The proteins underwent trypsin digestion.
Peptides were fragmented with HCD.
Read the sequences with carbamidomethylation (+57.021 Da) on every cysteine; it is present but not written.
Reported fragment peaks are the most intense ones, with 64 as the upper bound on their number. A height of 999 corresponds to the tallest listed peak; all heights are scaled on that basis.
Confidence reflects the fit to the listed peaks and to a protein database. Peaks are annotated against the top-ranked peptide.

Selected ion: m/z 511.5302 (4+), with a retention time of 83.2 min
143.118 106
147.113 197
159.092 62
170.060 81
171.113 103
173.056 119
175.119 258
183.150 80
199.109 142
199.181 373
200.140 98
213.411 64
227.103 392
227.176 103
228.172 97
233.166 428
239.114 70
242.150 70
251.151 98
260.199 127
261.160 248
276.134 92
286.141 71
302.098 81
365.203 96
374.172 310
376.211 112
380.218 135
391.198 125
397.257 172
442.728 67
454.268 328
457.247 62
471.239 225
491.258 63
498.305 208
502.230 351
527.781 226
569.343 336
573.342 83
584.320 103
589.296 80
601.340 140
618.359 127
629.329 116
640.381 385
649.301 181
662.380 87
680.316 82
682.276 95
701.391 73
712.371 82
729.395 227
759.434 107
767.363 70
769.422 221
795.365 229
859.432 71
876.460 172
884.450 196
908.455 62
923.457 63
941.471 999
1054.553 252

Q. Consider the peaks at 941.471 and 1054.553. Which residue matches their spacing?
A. The match is leucine or isoleucine (L/I): gap 113.082, residue mass 113.084.

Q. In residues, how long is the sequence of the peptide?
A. It contains 18 residues.

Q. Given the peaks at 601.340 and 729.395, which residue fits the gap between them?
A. The gap comes to 128.055. The residue that fits is glutamine (Q), residue mass 128.059.

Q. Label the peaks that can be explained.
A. [(147.113, "y1 +K"), (260.199, "y2 +L"), (397.257, "y3 +H"), (498.305, "y4 +T"), (569.343, "y5 +A"), (640.381, "y6 +A"), (769.422, "y7 +E"), (884.450, "y8 +D"), (442.728, "y8++"), (941.471, "y9 +G"), (471.239, "y9++"), (1054.553, "y10 +I"), (527.781, "y10++"), (584.320, "y11++ +L"), (228.172, "b2 +KV"), (454.268, "b4 +PE"), (601.340, "b5 +F"), (729.395, "b6 +Q"), (365.203, "b6++"), (876.460, "b7 +F"), (376.211, "y7-H2O++"), (923.457, "y9-H2O"), (712.371, "b6-NH3"), (859.432, "b7-NH3"), (629.329, "b11-NH3++"), (573.342, "a5"), (143.118, "internal IG-CO"), (171.113, "internal IG"), (173.056, "internal GD"), (199.109, "internal PE-CO"), (199.181, "internal LI-CO"), (227.103, "internal PE"), (227.176, "internal LI"), (233.166, "internal FL-CO"), (239.114, "internal TH"), (251.151, "internal HL"), (261.160, "internal FL"), (276.134, "internal FQ"), (286.141, "internal IGD"), (302.098, "internal GDE"), (374.172, "internal PEF"), (502.230, "internal PEFQ"), (649.301, "internal PEFQF")]

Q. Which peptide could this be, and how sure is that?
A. KVPEFQFLIGDEAATHLK (very strong, 99%)

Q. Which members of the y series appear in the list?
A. y1, y2, y3, y4, y5, y6, y7, y8, y9, y10 and y11.

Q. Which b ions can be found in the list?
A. b2, b4, b5, b6 and b7.

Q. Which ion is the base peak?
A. The ion y9 gives the peak at m/z 941.471; it corresponds to the last 9 residues (GDEAATHLK), charge 1+.

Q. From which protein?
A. Mannose-6-phosphate isomerase (MPI, P34949), residues 163 to 180.